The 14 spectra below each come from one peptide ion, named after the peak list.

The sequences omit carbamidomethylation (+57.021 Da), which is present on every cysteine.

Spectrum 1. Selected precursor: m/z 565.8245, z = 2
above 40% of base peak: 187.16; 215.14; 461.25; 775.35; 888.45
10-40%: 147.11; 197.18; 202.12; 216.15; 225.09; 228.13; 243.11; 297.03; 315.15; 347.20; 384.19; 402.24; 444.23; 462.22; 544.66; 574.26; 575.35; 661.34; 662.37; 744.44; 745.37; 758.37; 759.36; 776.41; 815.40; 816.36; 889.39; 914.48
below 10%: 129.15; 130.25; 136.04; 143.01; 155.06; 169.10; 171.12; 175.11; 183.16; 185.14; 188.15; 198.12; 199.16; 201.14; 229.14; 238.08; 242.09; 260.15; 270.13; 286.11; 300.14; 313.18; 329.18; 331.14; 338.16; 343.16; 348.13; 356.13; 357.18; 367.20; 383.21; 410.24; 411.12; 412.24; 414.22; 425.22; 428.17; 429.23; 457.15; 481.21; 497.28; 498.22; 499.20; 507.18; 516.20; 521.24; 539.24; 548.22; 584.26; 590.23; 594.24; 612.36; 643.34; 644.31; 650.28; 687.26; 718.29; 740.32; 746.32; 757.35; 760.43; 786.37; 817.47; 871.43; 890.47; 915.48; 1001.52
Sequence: ELLNSINSLK
P(correct): 99%
Elemental formula: C49H87N13O17
Theoretical neutral mass: 1129.6343 Da
Share of listed intensity explained: 50%
Bonds covered: 9 of 9
Stretches of unproven order: none
Labelled peaks:
- 129.15: y1-H2O
- 147.11: y1
- 215.14: a2
- 225.09: b2-H2O
- 242.09: y2-H2O
- 243.11: b2
- 260.15: y2
- 329.18: y3-H2O
- 331.14: y6++
- 338.16: b3-H2O
- 347.20: y3
- 356.13: b3
- 444.23: y4-NH3
- 461.25: y4
- 462.22: y4 isotope
- 539.24: b5-H2O
- 574.26: y5
- 575.35: y5 isotope
- 643.34: y6-H2O
- 644.31: y6-NH3
- 661.34: y6
- 662.37: y6 isotope
- 757.35: y7-H2O
- 758.37: y7-NH3
- 759.36: y7-NH3 isotope
- 775.35: y7
- 776.41: y7 isotope
- 871.43: b8
- 888.45: y8
- 889.39: y8 isotope
- 1001.52: y9

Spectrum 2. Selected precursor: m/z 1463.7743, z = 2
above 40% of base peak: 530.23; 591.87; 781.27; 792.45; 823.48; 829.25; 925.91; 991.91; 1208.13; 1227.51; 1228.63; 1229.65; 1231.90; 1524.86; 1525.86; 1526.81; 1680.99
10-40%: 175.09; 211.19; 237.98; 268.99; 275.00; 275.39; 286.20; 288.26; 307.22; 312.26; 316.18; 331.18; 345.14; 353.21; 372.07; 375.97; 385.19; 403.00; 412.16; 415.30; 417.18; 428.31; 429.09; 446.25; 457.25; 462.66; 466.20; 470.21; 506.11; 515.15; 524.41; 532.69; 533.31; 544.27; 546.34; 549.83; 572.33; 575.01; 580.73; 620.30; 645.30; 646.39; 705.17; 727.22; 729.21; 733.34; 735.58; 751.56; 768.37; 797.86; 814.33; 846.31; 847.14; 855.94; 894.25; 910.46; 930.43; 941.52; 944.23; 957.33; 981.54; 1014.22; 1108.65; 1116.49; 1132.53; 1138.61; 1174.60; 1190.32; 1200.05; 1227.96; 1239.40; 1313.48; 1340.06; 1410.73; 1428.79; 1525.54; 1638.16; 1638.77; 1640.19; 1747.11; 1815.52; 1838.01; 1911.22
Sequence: TDNPITDAFVNTLPSIPTGITLDELLR
P(correct): 90%
Elemental formula: C130H212N32O44
Theoretical neutral mass: 2925.5335 Da
Share of listed intensity explained: 14%
Bonds covered: 9 of 26
Stretches of unproven order: T1-N3, I5-T12, P14-I16, P17-L22, E24-L25
Labelled peaks:
- 175.09: y1
- 288.26: y2
- 331.18: b3
- 428.31: b4
- 530.23: y4
- 645.30: y5
- 729.21: a7
- 957.33: b9-H2O
- 1227.51: y11
- 1524.86: y14
- 1638.16: y15

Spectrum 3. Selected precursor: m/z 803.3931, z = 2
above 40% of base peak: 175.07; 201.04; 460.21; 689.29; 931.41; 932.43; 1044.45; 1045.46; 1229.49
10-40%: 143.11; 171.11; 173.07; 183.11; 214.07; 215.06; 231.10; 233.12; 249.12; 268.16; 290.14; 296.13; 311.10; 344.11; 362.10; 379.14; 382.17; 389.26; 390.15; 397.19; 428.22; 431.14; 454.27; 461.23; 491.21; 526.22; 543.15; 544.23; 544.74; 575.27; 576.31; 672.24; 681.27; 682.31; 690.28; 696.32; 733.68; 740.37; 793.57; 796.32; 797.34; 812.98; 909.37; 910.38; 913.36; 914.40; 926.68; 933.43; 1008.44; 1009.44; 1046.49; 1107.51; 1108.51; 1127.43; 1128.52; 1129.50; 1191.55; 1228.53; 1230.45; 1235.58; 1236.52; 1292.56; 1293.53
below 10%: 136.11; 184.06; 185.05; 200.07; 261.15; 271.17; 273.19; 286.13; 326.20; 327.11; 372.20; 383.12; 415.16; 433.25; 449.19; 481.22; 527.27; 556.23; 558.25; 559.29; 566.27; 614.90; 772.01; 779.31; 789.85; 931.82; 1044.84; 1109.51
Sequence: EAITM[+15.9949]LEINDAVDR
P(correct): 99%
Elemental formula: C66H112N18O26S
Theoretical neutral mass: 1604.7716 Da
Share of listed intensity explained: 34%
Bonds covered: 11 of 13
Stretches of unproven order: E1-A2, E7-I8
Labelled peaks:
- 173.07: a2
- 175.07: y1
- 183.11: b2-H2O
- 201.04: b2
- 286.13: a3
- 290.14: y2
- 296.13: b3-H2O
- 372.20: y3-NH3
- 389.26: y3
- 397.19: b4-H2O
- 415.16: b4
- 460.21: y4
- 558.25: y5-NH3
- 575.27: y5
- 576.31: y5 isotope
- 672.24: y6-NH3
- 689.29: y6
- 690.28: y6 isotope
- 913.36: y8-H2O
- 914.40: y8-NH3
- 931.41: y8
- 1044.45: y9
- 1191.55: y10
- 1292.56: y11

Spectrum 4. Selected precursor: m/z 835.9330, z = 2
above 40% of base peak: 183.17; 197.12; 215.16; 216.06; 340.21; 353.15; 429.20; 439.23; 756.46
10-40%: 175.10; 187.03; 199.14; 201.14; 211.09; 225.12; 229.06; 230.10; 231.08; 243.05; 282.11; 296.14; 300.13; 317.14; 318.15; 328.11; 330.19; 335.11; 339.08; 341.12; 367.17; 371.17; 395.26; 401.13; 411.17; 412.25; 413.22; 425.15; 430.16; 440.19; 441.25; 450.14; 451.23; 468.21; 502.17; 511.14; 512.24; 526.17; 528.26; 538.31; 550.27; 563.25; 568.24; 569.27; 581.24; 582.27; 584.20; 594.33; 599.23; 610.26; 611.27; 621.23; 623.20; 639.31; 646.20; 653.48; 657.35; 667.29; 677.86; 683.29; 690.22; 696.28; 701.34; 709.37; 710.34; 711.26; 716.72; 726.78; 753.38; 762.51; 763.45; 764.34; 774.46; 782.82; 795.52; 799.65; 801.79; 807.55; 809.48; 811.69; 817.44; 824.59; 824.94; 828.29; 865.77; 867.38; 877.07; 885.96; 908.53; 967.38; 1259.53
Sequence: EIQPIEVVTNNVSQT
P(correct): 99%
Elemental formula: C71H119N19O27
Theoretical neutral mass: 1669.8523 Da
Share of listed intensity explained: 15%
Bonds covered: 7 of 14
Stretches of unproven order: E1-I2, E6-V7, T9-V12, S13-T15
Labelled peaks:
- 215.16: a2
- 225.12: b2-H2O
- 243.05: b2
- 335.11: y3
- 353.15: b3-H2O
- 371.17: b3
- 450.14: b4-H2O
- 451.23: b4-NH3
- 468.21: b4
- 563.25: b5-H2O
- 581.24: b5
- 763.45: y7
- 809.48: b7
- 908.53: b8

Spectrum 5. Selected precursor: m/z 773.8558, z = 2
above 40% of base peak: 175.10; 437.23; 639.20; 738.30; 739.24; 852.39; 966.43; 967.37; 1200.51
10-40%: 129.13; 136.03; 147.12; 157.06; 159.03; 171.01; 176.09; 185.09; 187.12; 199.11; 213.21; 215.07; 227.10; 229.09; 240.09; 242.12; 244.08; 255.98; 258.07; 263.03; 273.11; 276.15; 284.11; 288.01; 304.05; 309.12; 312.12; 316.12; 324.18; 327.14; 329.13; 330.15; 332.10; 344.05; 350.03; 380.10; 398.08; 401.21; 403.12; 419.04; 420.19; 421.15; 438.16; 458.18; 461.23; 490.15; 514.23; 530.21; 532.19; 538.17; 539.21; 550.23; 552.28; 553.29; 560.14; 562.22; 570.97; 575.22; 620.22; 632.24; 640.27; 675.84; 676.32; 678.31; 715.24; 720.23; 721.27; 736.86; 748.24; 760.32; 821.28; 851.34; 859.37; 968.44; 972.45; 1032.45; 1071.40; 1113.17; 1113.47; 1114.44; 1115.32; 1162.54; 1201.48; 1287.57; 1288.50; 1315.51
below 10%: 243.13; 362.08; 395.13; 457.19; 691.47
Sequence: ASTSSFDIVSDFDR
P(correct): 99%
Elemental formula: C66H99N17O26
Theoretical neutral mass: 1545.6947 Da
Share of listed intensity explained: 39%
Bonds covered: 11 of 13
Stretches of unproven order: A1-S2, F12-D13
Labelled peaks:
- 157.06: y1-H2O
- 159.03: b2
- 175.10: y1
- 242.12: b3-H2O
- 273.11: y2-NH3
- 329.13: b4-H2O
- 420.19: y3-NH3
- 437.23: y3
- 438.16: y3 isotope
- 552.28: y4
- 639.20: y5
- 640.27: y5 isotope
- 678.31: b7-H2O
- 738.30: y6
- 851.34: y7
- 966.43: y8
- 967.37: y8 isotope
- 1113.47: y9
- 1114.44: y9 isotope
- 1200.51: y10
- 1201.48: y10 isotope
- 1287.57: y11

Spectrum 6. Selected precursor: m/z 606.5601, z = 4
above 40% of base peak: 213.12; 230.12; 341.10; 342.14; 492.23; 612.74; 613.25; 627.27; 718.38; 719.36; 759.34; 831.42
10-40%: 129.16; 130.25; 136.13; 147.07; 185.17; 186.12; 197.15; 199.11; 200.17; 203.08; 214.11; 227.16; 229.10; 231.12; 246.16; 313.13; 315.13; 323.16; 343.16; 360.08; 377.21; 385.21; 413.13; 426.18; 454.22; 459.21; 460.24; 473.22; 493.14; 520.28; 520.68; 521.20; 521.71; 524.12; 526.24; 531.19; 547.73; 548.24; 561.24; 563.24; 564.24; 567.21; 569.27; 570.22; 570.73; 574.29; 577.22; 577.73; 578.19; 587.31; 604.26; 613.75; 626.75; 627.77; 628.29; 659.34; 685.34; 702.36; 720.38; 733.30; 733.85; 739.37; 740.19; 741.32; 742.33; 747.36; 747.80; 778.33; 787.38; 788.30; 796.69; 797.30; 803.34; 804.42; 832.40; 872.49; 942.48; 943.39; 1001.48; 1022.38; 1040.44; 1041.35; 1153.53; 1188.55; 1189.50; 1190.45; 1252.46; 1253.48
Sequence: AKDYM[+15.9949]DKGDLVPDQLILDMVK
P(correct): 99%
Elemental formula: C106H175N25O35S2
Theoretical neutral mass: 2422.2124 Da
Share of listed intensity explained: 35%
Bonds covered: 15 of 20
Stretches of unproven order: A1-K2, Y4-M5, G8-D9, P12-D13
Labelled peaks:
- 129.16: y1-H2O
- 136.13: immonium Y
- 147.07: y1
- 200.17: b2
- 229.10: y2-NH3
- 246.16: y2
- 313.13: b5++
- 315.13: b3
- 377.21: y3
- 492.23: y4
- 493.14: y4 isotope
- 520.68: b9++
- 577.22: b10++
- 587.31: y5-H2O
- 627.27: b11++
- 718.38: y6
- 719.36: y6 isotope
- 733.30: b13++
- 740.19: b6
- 778.33: y14++
- 797.30: b14++
- 831.42: y7
- 942.48: y8-NH3
- 943.39: y8-NH3 isotope
- 1022.38: b9-H2O
- 1040.44: b9
- 1041.35: b9 isotope
- 1153.53: b10
- 1252.46: b11

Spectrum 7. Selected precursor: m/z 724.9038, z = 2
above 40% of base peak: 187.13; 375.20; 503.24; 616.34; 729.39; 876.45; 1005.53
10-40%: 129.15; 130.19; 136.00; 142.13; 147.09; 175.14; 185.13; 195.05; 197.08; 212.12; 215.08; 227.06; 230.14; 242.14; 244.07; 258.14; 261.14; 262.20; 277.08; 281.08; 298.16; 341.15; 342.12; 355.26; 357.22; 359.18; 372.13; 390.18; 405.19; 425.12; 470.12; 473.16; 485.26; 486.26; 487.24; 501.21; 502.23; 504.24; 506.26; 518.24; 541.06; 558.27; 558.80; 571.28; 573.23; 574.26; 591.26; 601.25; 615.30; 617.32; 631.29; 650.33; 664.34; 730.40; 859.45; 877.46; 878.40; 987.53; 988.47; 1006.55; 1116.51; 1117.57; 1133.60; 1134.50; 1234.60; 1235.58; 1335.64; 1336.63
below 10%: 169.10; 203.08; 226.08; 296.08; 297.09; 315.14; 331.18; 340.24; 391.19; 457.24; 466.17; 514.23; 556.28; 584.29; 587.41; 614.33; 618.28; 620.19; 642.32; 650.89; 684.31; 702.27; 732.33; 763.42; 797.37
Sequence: ITTQEFLLQLDK
P(correct): 99%
Elemental formula: C66H109N15O21
Theoretical neutral mass: 1447.7922 Da
Share of listed intensity explained: 57%
Bonds covered: 11 of 11
Stretches of unproven order: none
Labelled peaks:
- 147.09: y1
- 187.13: a2
- 197.08: b2-H2O
- 215.08: b2
- 244.07: y2-H2O
- 262.20: y2
- 298.16: b3-H2O
- 357.22: y3-H2O
- 375.20: y3
- 485.26: y4-H2O
- 486.26: y4-NH3
- 487.24: y4-NH3 isotope
- 503.24: y4
- 504.24: y4 isotope
- 556.28: b5-NH3
- 573.23: b5
- 616.34: y5
- 617.32: y5 isotope
- 702.27: b6-H2O
- 729.39: y6
- 730.40: y6 isotope
- 859.45: y7-NH3
- 876.45: y7
- 877.46: y7 isotope
- 987.53: y8-H2O
- 1005.53: y8
- 1006.55: y8 isotope
- 1116.51: y9-NH3
- 1117.57: y9-NH3 isotope
- 1133.60: y9
- 1234.60: y10
- 1235.58: y10 isotope
- 1335.64: y11
- 1336.63: y11 isotope

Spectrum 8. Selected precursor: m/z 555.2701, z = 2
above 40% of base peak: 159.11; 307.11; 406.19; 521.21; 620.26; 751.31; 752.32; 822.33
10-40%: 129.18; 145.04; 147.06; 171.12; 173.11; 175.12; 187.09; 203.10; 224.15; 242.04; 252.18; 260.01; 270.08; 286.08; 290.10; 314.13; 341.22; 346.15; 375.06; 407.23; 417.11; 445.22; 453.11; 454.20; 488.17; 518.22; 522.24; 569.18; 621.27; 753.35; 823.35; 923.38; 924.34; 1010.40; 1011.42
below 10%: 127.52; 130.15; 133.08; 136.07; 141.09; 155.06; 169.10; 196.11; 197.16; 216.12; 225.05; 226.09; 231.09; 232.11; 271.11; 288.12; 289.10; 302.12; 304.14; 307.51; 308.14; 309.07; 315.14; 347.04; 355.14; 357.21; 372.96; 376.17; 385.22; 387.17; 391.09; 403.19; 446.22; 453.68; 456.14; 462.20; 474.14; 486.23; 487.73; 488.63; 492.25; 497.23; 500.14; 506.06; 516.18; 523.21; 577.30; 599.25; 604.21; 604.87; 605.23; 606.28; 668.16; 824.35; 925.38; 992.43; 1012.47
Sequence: VSTAMVDVCK
P(correct): 99%
Elemental formula: C45H80N12O16S2
Theoretical neutral mass: 1108.5257 Da
Share of listed intensity explained: 56%
Bonds covered: 9 of 9
Stretches of unproven order: none
Labelled peaks:
- 147.06: y1
- 159.11: a2
- 169.10: b2-H2O
- 187.09: b2
- 270.08: b3-H2O
- 288.12: b3
- 289.10: y2-H2O
- 290.10: y2-NH3
- 307.11: y2
- 341.22: b4-H2O
- 406.19: y3
- 407.23: y3 isotope
- 521.21: y4
- 522.24: y4 isotope
- 620.26: y5
- 621.27: y5 isotope
- 751.31: y6
- 752.32: y6 isotope
- 822.33: y7
- 823.35: y7 isotope
- 923.38: y8
- 924.34: y8 isotope
- 992.43: y9-H2O
- 1010.40: y9
- 1011.42: y9 isotope

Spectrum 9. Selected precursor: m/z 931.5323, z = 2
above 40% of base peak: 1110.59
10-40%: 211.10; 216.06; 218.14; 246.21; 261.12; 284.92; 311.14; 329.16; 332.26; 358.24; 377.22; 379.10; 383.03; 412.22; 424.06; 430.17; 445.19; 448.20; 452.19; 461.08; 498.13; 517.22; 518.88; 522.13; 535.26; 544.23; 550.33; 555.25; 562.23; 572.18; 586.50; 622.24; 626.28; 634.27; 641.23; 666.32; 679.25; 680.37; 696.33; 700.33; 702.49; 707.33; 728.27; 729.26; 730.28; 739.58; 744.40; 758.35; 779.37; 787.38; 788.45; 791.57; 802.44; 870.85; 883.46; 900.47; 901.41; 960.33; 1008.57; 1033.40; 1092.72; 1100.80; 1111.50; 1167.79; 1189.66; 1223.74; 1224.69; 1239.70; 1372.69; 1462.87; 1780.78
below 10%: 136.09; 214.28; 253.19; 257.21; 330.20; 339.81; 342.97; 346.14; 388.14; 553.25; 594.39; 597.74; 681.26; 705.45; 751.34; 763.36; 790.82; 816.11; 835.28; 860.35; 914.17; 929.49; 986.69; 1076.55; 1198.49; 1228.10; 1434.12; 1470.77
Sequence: LNTYFLPIIGWVLGQK
P(correct): 99%
Elemental formula: C92H140N20O21
Theoretical neutral mass: 1861.0502 Da
Share of listed intensity explained: 25%
Bonds covered: 8 of 15
Stretches of unproven order: L1-T3, Y4-F5, P7-I8, G10-W11, G14-K16
Labelled peaks:
- 136.09: immonium Y
- 211.10: b2-NH3
- 311.14: b3-H2O
- 329.16: b3
- 332.26: y3
- 445.19: y4
- 544.23: y5
- 622.24: b5-NH3
- 787.38: y7
- 883.46: y8-NH3
- 900.47: y8
- 1110.59: y10
- 1111.50: y10 isotope
- 1223.74: y11
- 1224.69: y11 isotope

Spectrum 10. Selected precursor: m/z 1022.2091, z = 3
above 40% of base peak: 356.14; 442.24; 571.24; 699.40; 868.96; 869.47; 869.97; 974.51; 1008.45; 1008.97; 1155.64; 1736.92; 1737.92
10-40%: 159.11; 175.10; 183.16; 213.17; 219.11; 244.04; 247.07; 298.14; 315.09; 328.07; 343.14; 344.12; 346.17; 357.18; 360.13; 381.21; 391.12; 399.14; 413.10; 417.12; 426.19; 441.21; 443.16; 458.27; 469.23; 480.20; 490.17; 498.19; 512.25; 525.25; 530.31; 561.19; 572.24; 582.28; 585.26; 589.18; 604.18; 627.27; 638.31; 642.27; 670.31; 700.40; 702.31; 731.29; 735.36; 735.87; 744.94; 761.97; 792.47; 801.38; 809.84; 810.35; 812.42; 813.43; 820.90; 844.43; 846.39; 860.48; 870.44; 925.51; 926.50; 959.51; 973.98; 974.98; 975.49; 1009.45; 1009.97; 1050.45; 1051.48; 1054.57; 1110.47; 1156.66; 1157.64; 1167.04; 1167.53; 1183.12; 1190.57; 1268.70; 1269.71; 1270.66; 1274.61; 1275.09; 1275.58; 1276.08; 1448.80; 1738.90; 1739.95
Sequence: GDAVM[+15.9949]VLSVDDPLPEEILTEILKEPGIR
P(correct): 99%
Elemental formula: C135H226N32O46S
Theoretical neutral mass: 3063.6050 Da
Share of listed intensity explained: 36%
Bonds covered: 17 of 27
Stretches of unproven order: G1-A3, S8-D11, P12-L13, E15-I17, P25-I27
Labelled peaks:
- 175.10: y1
- 244.04: b3
- 315.09: a4
- 343.14: b4
- 442.24: y4
- 443.16: y4 isotope
- 490.17: b5
- 561.19: a6
- 571.24: y5
- 589.18: b6
- 699.40: y6
- 700.40: y6 isotope
- 702.31: b7
- 812.42: y7
- 820.90: y14++
- 868.96: y15++
- 925.51: y8
- 926.50: y8 isotope
- 974.51: y17++
- 1054.57: y9
- 1155.64: y10
- 1156.66: y10 isotope
- 1268.70: y11
- 1269.71: y11 isotope
- 1736.92: y15
- 1737.92: y15 isotope

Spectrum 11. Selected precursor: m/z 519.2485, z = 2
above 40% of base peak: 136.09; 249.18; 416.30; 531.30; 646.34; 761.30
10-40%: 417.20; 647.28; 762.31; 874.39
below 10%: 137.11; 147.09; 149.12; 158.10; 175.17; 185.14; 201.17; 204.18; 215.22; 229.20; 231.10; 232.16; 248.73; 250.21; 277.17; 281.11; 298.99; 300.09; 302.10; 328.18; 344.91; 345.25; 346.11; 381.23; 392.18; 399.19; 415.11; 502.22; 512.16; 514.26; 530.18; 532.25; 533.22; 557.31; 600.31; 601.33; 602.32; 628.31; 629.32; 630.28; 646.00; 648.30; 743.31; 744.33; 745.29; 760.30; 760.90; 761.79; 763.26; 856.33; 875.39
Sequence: IYDENQQK
P(correct): 85%
Also possible: none of these - 15%
Elemental formula: C44H68N12O17
Theoretical neutral mass: 1036.4825 Da
Share of listed intensity explained: 58%
Bonds covered: 2 of 7
Stretches of unproven order: I1-Y2, E4-K8
Labelled peaks:
- 136.09: immonium Y
- 249.18: a2
- 277.17: b2
- 628.31: y5-H2O
- 629.32: y5-NH3
- 630.28: y5-NH3 isotope
- 646.34: y5
- 647.28: y5 isotope
- 743.31: y6-H2O
- 761.30: y6
- 874.39: b7-NH3
- 875.39: b7-NH3 isotope

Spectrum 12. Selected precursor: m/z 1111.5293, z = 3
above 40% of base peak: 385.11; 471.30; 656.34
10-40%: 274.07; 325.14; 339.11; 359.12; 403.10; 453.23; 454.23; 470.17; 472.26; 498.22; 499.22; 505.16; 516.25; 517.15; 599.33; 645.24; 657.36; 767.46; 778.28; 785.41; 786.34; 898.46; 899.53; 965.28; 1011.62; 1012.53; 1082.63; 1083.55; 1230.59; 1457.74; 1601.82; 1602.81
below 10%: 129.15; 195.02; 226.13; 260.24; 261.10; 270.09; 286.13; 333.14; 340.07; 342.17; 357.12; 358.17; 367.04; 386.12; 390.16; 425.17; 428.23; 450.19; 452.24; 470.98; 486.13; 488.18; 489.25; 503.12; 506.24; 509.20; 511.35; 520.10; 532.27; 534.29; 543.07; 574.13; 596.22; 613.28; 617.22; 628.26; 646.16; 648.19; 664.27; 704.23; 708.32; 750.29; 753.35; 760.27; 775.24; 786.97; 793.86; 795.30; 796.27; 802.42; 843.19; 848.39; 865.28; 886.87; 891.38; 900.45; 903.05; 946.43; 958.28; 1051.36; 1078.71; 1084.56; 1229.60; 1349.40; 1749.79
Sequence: ETGDLFYNENGSEAGFGSGGNFAILEGKPNLK
P(correct): 90%
Elemental formula: C147H218N38O51
Theoretical neutral mass: 3331.5633 Da
Share of listed intensity explained: 53%
Bonds covered: 13 of 31
Stretches of unproven order: E1-D4, F6-F16, G17-S18, G19-N21, P29-N30, L31-K32
Labelled peaks:
- 129.15: y1-H2O
- 260.24: y2
- 270.09: b3-H2O
- 357.12: y3-NH3
- 385.11: b4-H2O
- 386.12: b4-H2O isotope
- 403.10: b4
- 453.23: y4-H2O
- 454.23: y4-NH3
- 471.30: y4
- 472.26: y4 isotope
- 488.18: a5
- 498.22: b5-H2O
- 516.25: b5
- 599.33: y5
- 645.24: b6-H2O
- 656.34: y6
- 657.36: y6 isotope
- 767.46: y7-H2O
- 785.41: y7
- 786.34: y7 isotope
- 898.46: y8
- 899.53: y8 isotope
- 1011.62: y9
- 1012.53: y9 isotope
- 1051.36: b9-H2O
- 1082.63: y10
- 1083.55: y10 isotope
- 1229.60: y11
- 1457.74: y14
- 1601.82: y16

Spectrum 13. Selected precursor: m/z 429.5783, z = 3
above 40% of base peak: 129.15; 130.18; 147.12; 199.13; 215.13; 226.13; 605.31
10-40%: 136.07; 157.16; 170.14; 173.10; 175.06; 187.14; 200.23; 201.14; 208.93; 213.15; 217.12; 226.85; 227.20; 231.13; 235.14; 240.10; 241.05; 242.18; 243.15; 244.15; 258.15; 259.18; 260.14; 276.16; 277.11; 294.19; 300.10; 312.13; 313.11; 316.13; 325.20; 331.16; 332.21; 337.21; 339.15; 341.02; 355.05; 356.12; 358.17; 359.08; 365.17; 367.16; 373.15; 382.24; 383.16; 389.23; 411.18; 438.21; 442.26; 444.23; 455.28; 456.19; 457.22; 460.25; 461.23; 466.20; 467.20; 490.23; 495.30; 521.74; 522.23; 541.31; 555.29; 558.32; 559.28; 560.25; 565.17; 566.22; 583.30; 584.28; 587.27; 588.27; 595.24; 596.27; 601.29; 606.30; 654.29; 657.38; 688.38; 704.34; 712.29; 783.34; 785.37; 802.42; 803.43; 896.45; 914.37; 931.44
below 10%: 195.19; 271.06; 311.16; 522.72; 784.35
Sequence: LLEEDKVEALK
P(correct): 99%
Elemental formula: C57H99N13O20
Theoretical neutral mass: 1285.7129 Da
Share of listed intensity explained: 25%
Bonds covered: 8 of 10
Stretches of unproven order: L2-E3, D5-K6
Labelled peaks:
- 129.15: y1-H2O
- 147.12: y1
- 199.13: a2
- 242.18: y2-H2O
- 243.15: y2-NH3 or b4++
- 260.14: y2
- 331.16: y3
- 442.26: y4-H2O
- 460.25: y4
- 466.20: y8++
- 467.20: b4-H2O
- 559.28: y5
- 560.25: y5 isotope
- 587.27: y10++
- 802.42: y7
- 931.44: y8

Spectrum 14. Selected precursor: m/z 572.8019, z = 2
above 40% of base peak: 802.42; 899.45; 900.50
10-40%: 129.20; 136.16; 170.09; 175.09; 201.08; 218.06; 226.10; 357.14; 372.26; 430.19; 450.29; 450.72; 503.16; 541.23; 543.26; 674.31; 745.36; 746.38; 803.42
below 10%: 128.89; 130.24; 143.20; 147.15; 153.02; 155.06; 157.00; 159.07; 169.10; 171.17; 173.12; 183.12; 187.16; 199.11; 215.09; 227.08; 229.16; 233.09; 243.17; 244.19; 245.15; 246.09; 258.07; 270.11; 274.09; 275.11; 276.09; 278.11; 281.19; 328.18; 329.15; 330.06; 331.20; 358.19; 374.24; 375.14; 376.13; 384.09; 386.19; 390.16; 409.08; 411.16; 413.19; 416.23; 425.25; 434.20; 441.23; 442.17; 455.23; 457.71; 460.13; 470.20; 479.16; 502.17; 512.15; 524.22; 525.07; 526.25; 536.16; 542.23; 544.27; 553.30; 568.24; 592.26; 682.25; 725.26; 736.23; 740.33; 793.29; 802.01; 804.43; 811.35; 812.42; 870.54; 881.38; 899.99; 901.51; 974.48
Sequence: NMPGAMIAIAR
P(correct): 99%
Elemental formula: C48H85N15O13S2
Theoretical neutral mass: 1143.5893 Da
Share of listed intensity explained: 37%
Bonds covered: 7 of 10
Stretches of unproven order: N1-M2, A8-A10
Labelled peaks:
- 157.00: y1-H2O
- 175.09: y1
- 218.06: a2
- 246.09: y2 or b2
- 413.19: y4-NH3
- 430.19: y4
- 450.29: y9++
- 543.26: y5
- 544.27: y5 isotope
- 674.31: y6
- 745.36: y7
- 746.38: y7 isotope
- 802.42: y8
- 803.42: y8 isotope
- 881.38: b9-H2O
- 899.45: y9

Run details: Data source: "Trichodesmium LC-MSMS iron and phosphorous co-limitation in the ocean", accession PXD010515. Species sampled: Trichodesmium erythraeum IMS101. Proteins extracted, embedded in polyacrylamide tube gel, reduced, alkylated, trypsin digested, peptides extracted; label-free LC-MS/MS on Orbitrap Fusion. Conditions of this sample: strain: IMS101. The protein sample was treated with trypsin for digestion. Mass spectrometer: Orbitrap Fusion. Fragment masses are of low resolution, good to about 0.5 m/z.